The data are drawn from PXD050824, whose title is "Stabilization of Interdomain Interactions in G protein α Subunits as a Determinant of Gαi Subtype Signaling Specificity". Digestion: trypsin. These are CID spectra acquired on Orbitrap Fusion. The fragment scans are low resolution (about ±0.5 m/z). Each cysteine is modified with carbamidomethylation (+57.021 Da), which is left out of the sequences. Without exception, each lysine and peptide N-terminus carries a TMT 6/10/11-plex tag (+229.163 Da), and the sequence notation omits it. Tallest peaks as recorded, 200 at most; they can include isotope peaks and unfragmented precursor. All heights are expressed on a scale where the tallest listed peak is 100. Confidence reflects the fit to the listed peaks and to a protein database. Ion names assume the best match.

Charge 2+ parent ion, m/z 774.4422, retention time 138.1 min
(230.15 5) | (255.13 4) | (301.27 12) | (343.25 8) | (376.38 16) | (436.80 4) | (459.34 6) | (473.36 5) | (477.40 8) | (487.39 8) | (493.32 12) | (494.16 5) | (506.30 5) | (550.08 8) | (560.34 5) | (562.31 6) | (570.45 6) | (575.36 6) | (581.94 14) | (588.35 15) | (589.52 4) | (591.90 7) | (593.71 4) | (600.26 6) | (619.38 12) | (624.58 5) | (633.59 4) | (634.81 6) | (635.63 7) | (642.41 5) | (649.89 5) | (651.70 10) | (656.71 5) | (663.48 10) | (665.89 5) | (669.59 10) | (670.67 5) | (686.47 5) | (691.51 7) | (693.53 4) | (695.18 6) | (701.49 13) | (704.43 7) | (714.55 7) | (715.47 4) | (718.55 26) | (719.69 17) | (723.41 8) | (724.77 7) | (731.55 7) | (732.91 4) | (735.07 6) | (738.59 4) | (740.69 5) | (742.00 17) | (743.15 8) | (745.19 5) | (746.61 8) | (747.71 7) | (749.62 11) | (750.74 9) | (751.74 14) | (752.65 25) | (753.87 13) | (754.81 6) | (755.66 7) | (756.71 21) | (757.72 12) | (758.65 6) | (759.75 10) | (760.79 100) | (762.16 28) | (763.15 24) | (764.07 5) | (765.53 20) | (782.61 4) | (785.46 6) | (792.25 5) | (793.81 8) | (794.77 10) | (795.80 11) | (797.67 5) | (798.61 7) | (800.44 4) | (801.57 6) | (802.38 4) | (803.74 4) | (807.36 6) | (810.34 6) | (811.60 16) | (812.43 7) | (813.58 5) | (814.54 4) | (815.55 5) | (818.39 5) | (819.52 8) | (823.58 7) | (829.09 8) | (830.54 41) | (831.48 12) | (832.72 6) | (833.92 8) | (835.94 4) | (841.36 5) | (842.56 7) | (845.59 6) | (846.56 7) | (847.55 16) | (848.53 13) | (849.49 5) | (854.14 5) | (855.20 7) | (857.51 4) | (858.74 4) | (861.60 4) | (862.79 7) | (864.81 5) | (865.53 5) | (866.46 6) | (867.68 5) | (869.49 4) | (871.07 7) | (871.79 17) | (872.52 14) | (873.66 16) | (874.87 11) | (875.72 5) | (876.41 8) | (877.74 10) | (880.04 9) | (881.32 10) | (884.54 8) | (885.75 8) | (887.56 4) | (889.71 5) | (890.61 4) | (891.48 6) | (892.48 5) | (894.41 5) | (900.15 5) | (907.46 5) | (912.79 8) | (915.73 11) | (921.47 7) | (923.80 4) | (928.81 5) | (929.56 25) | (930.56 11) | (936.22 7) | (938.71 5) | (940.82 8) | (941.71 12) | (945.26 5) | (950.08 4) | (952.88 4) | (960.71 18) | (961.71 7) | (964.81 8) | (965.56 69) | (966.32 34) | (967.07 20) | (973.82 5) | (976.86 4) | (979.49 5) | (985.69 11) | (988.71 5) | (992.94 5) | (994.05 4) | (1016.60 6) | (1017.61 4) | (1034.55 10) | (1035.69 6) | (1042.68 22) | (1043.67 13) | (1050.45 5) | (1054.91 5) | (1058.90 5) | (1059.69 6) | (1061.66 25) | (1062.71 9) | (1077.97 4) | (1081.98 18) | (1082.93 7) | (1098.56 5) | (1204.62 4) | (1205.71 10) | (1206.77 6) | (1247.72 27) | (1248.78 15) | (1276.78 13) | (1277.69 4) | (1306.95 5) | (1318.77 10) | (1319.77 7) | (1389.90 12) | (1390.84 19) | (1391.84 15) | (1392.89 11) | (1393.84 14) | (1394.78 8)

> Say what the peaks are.
343.25	y3
506.30	y4
619.38	y5
718.55	y6
847.55	y7
960.71	y8
1061.66	y9
1247.72	y10
301.27	b1
487.39	b2
588.35	b3
701.49	b4
830.54	b5
929.56	b6
1042.68	b7
1205.71	b8
1276.78	b9
570.45	b3-H2O
459.34	a2
765.53	prec-H2O^2
589.52	b3 iso1
831.48	b5 iso1
930.56	b6 iso1
961.71	y8 iso1
1062.71	y9 iso1
1206.77	b8 iso1
1248.78	y10 iso1
1277.69	b9 iso1

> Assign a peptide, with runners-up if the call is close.
AWTLEVLYAPR [99%]

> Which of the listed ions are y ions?
y3, y4, y5, y6, y7, y8, y9 and y10.